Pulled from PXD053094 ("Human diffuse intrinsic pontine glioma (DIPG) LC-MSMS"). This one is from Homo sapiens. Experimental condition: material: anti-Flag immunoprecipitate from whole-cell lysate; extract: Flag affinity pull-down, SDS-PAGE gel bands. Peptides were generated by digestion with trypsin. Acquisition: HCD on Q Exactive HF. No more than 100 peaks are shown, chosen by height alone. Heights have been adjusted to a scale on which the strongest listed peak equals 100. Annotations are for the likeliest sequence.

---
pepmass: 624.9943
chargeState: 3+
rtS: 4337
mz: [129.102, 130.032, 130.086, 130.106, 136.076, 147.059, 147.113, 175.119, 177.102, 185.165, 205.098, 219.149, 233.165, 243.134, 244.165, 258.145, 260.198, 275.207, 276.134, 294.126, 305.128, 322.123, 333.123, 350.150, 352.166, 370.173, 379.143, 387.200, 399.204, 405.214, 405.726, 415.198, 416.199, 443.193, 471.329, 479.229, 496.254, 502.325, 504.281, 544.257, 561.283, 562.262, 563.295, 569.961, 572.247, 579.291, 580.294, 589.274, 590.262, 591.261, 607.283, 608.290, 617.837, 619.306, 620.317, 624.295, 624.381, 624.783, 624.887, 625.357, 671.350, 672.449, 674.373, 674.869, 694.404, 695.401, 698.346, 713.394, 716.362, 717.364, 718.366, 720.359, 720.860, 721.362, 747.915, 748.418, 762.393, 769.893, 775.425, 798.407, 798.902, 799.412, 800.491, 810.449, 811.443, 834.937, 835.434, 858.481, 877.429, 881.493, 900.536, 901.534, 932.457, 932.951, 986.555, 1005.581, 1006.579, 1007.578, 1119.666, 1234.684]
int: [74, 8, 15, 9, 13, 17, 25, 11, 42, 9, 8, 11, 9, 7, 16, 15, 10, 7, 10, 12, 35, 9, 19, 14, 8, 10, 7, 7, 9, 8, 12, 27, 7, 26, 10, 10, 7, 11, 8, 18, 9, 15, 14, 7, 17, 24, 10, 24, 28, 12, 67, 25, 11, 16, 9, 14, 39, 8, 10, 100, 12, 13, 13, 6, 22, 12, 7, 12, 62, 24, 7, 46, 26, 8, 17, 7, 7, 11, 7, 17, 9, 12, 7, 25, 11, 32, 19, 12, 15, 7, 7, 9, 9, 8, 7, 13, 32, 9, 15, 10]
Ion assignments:
ion	m/z
y1-H2O	129.102
y1-NH3	130.086
y1-H2O isotope	130.106
y1	147.113
a2	177.102
b2	205.098
y2	275.207
b3	379.143
y4	471.329
y10^2+	617.837
y12^2+	747.915
y12^2+ isotope	748.418
y13^2+	834.937
y13^2+ isotope	835.434
y8	986.555
Potential peptides:
  GFC(pam)FITFKEEEPVKK - 99%
Monoisotopic mass: 1871.9492 Da; Precursor error: +6.4 ppm; Explained intensity: 18%; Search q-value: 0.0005; Taxon: Homo sapiens; Measured neutral mass: 1871.961 Da